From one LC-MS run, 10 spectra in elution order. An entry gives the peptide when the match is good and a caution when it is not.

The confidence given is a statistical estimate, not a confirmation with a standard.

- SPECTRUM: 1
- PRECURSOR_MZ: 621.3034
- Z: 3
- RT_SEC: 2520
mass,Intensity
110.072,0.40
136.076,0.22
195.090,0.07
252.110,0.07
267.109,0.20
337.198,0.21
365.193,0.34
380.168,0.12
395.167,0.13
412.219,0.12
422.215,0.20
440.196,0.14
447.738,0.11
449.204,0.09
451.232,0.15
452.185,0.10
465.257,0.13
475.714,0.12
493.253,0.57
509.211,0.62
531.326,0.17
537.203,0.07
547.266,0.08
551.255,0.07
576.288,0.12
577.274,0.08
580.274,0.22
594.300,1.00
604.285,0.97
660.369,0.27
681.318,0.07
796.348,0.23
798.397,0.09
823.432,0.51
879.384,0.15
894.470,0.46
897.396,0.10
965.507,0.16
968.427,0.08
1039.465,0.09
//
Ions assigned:
* 531.326 = y4
* 660.369 = y5
* 823.432 = y6
* 412.219 = y6++
* 894.470 = y7
* 447.738 = y7++
* 965.507 = y8
* 798.397 = y14++
* 267.109 = b2
* 451.232 = b4
* 580.274 = b5
* 681.318 = b6
* 796.348 = b7
* 897.396 = b8
* 449.204 = b8++
* 968.427 = b9
* 1039.465 = b10
* 879.384 = b8-H2O
* 440.196 = b8-H2O++
* 475.714 = b9-H2O++
* 110.072 = Imm-H
* 136.076 = Imm-Y
Potential peptides:
1) HEAIETDTAAYEERVK - 0.99
Modifications: none
Precursor error: +1.6 ppm
Explained intensity: 46%
Bonds covered: 10 of 15
Precursor neutral mass: 1860.888 Da

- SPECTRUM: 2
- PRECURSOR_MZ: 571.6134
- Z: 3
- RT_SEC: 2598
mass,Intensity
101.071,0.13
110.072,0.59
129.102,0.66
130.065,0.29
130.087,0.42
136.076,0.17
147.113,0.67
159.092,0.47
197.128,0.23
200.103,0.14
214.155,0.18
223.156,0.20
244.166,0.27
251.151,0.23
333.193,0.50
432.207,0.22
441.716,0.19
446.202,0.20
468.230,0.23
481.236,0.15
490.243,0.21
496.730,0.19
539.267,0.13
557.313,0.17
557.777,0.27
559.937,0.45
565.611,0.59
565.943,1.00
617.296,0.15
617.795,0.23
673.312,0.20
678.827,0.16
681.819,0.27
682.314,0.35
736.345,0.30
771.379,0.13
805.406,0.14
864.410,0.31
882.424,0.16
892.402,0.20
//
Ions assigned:
* 147.113 = y1
* 333.193 = y2
* 805.406 = y6
* 678.827 = y10++
* 736.345 = y11++
* 129.102 = y1-H2O
* 130.087 = y1-NH3
* 446.202 = b7-NH3++
* 496.730 = b8-NH3++
* 617.296 = b10-H2O++
* 617.795 = b10-NH3++
* 681.819 = b11-H2O++
* 682.314 = b11-NH3++
* 101.071 = a1
* 214.155 = a2
* 565.611 = p-H2O+++
* 565.943 = p-NH3+++
* 110.072 = Imm-H
* 159.092 = Imm-W
Potential peptides:
1) QLDEREHTIEEWK - 0.90
Modifications: none
Precursor error: +1.1 ppm
Explained intensity: 61%
Bonds covered: 5 of 12
Precursor neutral mass: 1711.818 Da

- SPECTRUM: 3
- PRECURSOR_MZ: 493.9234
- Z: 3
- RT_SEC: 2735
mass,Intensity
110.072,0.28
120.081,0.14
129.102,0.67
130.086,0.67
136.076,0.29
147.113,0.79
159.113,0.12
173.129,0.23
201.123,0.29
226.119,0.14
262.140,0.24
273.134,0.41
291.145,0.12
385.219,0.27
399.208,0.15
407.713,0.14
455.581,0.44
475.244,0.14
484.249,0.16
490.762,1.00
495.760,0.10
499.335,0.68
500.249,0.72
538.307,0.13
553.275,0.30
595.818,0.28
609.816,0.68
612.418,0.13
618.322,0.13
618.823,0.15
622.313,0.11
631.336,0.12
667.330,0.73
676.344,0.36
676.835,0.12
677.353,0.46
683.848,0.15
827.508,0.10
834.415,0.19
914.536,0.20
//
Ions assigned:
* 147.113 = y1
* 262.140 = y2
* 677.353 = y7
* 490.762 = y9++
* 455.581 = y12+++
* 385.219 = b3
* 500.249 = b4
* 553.275 = b10++
* 609.816 = b11++
* 667.330 = b12++
* 129.102 = y1-H2O
* 130.086 = y1-NH3
* 201.123 = a2
* 120.081 = Imm-F
Potential peptides:
1) DIRDFRSSAGLDK - 0.99
Modifications: none
Precursor error: +0.4 ppm
Explained intensity: 59%
Bonds covered: 7 of 12
Precursor neutral mass: 1478.748 Da

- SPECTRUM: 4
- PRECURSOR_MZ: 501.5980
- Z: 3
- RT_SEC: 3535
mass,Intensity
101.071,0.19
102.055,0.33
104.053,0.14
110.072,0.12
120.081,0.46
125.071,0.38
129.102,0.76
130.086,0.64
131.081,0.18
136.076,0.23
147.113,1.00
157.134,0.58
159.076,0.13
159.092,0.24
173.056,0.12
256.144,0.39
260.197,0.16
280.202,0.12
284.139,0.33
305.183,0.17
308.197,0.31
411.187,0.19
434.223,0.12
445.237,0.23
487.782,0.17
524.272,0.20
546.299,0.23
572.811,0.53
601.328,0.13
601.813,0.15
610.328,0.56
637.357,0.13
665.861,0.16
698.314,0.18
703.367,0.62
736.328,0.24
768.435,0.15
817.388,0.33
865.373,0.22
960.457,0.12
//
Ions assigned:
* 147.113 = y1
* 260.197 = y2
* 546.299 = y10++
* 610.328 = y11++
* 703.367 = y12++
* 284.139 = b2
* 129.102 = y1-H2O
* 130.086 = y1-NH3
* 601.813 = y11-NH3++
* 256.144 = a2
* 101.071 = Imm-Q
* 102.055 = Imm-E
* 104.053 = Imm-M
* 159.092 = Imm-W
Potential peptides:
1) PWQGGRSMLETIK - 0.90
Modifications: none
Precursor error: +0.7 ppm
Explained intensity: 49%
Bonds covered: 5 of 12
Precursor neutral mass: 1501.772 Da
Further peaks fit a co-eluting peptide: TDPPIIEGNMESAK [z=3] - y3 305.183, b4 411.187, y4 434.223, b5 524.272, b6 637.357, y7 736.328, y8 865.373

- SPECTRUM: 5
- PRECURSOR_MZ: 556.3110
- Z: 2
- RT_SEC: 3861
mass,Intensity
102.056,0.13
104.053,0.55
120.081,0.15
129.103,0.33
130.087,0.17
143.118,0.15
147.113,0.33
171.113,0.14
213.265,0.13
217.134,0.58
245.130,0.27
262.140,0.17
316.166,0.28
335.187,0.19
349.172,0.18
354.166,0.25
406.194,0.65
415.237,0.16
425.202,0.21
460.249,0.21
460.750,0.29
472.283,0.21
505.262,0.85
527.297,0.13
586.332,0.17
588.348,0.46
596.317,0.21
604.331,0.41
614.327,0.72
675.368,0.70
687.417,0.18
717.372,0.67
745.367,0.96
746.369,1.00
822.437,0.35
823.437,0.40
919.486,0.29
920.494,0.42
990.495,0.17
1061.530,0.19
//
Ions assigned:
* 147.113 = y1
* 588.348 = y5
* 687.417 = y6
* 354.166 = b3
* 425.202 = b4
* 129.103 = y1-H2O
* 130.087 = y1-NH3
* 102.056 = Imm-E
Potential peptides:
1) [Gln->pyro-Glu]-QLEAVADRVK - 0.90
Modifications: cyclisation to pyroglutamate on the N-terminus
Precursor error: +3.7 ppm
Explained intensity: 15%
Bonds covered: 4 of 9
Precursor neutral mass: 1110.607 Da

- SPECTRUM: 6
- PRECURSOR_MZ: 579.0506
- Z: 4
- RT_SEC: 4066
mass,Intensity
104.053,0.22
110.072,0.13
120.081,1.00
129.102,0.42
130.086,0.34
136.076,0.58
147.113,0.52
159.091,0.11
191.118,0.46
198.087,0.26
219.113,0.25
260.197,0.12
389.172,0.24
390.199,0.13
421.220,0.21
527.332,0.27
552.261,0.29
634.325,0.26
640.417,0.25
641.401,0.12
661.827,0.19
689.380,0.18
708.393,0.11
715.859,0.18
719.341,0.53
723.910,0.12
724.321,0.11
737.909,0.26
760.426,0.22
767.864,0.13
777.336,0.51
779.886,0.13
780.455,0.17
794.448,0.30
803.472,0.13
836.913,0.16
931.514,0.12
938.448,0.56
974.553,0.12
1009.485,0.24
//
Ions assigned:
* 147.113 = y1
* 634.325 = b10++
* 715.859 = b11++
* 779.886 = b12++
* 836.913 = b13++
* 129.102 = y1-H2O
* 130.086 = y1-NH3
* 120.081 = b2-NH3++
* 719.341 = b6-NH3
* 110.072 = Imm-H
* 136.076 = Imm-Y
Potential peptides:
1) VRTESYRDFIYQNPHIFK - 0.90
Modifications: none
Precursor error: +1.3 ppm
Explained intensity: 40%
Bonds covered: 5 of 17
Precursor neutral mass: 2312.173 Da

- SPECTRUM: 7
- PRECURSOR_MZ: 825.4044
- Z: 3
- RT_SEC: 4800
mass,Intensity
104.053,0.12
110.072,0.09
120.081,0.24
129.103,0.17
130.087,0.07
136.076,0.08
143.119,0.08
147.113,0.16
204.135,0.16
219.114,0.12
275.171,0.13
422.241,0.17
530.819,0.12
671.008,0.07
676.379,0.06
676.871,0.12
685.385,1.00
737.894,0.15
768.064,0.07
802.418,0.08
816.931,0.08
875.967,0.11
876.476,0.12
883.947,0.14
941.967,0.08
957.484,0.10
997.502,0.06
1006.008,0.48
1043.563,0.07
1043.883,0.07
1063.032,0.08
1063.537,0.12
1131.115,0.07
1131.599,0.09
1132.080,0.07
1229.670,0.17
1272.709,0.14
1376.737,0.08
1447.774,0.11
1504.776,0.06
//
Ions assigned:
* 147.113 = y1
* 737.894 = y13++
* 802.418 = y14++
* 883.947 = y15++
* 957.484 = y16++
* 1006.008 = y17++
* 1063.032 = y18++
* 219.114 = b2
* 129.103 = y1-H2O
* 130.087 = y1-NH3
* 997.502 = y17-NH3++
* 104.053 = Imm-M
* 120.081 = Imm-F
* 136.076 = Imm-Y
* 1063.537 = y18++ iso1
Potential peptides:
1) FAMNPFYEPNSPIRSSAFDRK - 0.90
Modifications: none
Precursor error: +2.6 ppm
Explained intensity: 39%
Bonds covered: 8 of 20
Precursor neutral mass: 2473.191 Da

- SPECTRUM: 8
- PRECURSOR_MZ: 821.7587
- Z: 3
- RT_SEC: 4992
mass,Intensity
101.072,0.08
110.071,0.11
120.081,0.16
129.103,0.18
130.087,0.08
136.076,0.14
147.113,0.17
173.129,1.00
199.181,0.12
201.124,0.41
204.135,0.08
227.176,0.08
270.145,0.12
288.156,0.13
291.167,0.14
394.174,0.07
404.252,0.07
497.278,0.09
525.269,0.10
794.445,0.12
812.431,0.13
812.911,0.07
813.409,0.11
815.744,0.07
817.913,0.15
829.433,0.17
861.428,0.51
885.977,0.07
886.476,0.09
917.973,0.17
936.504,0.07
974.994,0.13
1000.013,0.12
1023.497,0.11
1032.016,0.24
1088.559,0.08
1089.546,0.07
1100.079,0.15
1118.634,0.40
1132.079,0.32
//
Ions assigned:
* 147.113 = y1
* 204.135 = y2
* 291.167 = y3
* 404.252 = y4
* 817.913 = y15++
* 861.428 = y16++
* 917.973 = y17++
* 974.994 = y18++
* 1032.016 = y19++
* 1088.559 = y20++
* 1132.079 = y21++
* 201.124 = b2
* 288.156 = b3
* 129.103 = y1-H2O
* 130.087 = y1-NH3
* 829.433 = y16-CH4SO++
* 885.977 = y17-CH4SO++
* 1000.013 = y19-CH4SO++
* 1023.497 = y19-NH3++
* 1100.079 = y21-CH4SO++
* 270.145 = b3-H2O
* 497.278 = b5-H2O
* 173.129 = a2
* 101.072 = Imm-Q
* 886.476 = y17-CH4SO++ iso1
Potential peptides:
1) TVSLNNLSADEVTRAM[Oxidation]QNVLSGK - 0.99
Modifications: oxidation on M16
Precursor error: +4.4 ppm
Explained intensity: 73%
Bonds covered: 11 of 22
Precursor neutral mass: 2462.254 Da

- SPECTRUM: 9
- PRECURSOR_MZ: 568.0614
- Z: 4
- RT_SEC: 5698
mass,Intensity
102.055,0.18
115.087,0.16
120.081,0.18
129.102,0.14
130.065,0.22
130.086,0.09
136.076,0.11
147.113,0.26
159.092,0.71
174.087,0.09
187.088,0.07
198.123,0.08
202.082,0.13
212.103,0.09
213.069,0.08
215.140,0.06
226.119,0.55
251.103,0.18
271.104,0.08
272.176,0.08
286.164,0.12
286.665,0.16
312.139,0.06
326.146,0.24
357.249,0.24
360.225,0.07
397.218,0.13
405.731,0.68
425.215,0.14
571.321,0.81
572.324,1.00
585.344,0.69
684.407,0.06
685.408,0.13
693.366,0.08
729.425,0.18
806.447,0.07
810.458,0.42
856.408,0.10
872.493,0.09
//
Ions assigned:
* 147.113 = y1
* 856.408 = b8
* 129.102 = y1-H2O
* 130.086 = y1-NH3
* 102.055 = Imm-E
Potential peptides:
1) VERDIGEGNLSTAAAAALAAAAVK - 0.60
Precursor neutral mass: 2268.216 Da

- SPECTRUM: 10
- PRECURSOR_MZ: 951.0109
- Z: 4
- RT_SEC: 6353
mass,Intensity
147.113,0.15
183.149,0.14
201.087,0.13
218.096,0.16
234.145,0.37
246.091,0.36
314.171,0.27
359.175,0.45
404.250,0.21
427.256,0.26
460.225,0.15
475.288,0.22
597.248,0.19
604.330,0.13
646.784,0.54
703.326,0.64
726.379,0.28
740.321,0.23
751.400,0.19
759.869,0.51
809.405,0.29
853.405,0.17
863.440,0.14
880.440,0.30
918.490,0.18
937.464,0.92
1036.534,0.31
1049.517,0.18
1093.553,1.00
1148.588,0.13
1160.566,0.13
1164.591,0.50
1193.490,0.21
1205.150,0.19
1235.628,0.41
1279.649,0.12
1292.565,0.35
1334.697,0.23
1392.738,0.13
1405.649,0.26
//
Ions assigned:
* 147.113 = y1
* 726.379 = y7
* 863.440 = y8
* 1049.517 = y9
* 1148.588 = y10
* 918.490 = y17++
* 1205.150 = y22++
* 201.087 = b2
* 314.171 = b3
* 427.256 = b4
* 1279.649 = b12
* 1392.738 = b13
Potential peptides:
1) AELILPNGQEVDIPISYLTSVSSLIVWHPANPAEK - 0.90
Modifications: none
Precursor error: +2.9 ppm
Explained intensity: 18%
Bonds covered: 11 of 34
Precursor neutral mass: 3800.014 Da

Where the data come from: Sample species: Mus musculus. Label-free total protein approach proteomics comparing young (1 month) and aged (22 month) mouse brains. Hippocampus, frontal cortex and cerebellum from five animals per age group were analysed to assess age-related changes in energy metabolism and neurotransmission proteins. Proteolysis was carried out with trypsin. Instrument: Q Exactive HF; fragmentation: HCD.